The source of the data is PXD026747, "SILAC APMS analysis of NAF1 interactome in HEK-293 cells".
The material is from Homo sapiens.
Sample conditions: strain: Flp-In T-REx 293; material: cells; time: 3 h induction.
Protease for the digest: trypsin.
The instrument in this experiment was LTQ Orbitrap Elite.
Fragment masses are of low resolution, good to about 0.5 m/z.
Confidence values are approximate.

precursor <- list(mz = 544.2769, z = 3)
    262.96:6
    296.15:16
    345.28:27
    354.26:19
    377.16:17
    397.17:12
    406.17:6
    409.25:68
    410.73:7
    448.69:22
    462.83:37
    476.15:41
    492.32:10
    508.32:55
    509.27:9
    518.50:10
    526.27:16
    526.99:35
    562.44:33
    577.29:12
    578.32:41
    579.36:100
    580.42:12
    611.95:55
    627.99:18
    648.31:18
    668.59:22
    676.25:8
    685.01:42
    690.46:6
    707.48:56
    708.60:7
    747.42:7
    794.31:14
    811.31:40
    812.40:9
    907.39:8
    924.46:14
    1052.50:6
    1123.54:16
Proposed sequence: DFNVGDYIQAVLDR[Label:13C(6)]
Probability: 0.99
Modifications: a heavy SILAC label on R14
Calculated monoisotopic mass: 1629.8094 Da
Precursor error: -0.3 ppm
Explained intensity: 89%
Backbone bonds with an ion: 10 of 13
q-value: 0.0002
From protein: Glycogen phosphorylase, liver form (PYGL, P06737)
Residues: 257-270
Species: Homo sapiens
Observed mass: 1629.809 Da
Stretches of unproven order: D1-F2, G5-D6, D13-R14
Fragment matches: y2 296.15 | y3 409.25 | y4 508.32 | y5 579.36 | y6 707.48 | y6^2 354.26 | y7^2 410.73 | y8^2 492.32 | y10^2 578.32 | y11^2 627.99 | y12^2 685.01 | b2 262.96 | b3 377.16 | b4 476.15 | b6 648.31 | b7 811.31 | b7^2 406.17 | b8 924.46 | b8^2 462.83 | b9 1052.50 | b9^2 526.99 | b10 1123.54 | b10^2 562.44 | b11^2 611.95 | b12^2 668.59 | y6-NH3 690.46 | b7-NH3 794.31 | b7-H2O^2 397.17 | b8-NH3 907.39 | y4 13C 509.27 | y5 13C 580.42 | y6 13C 708.60 | b7 13C 812.40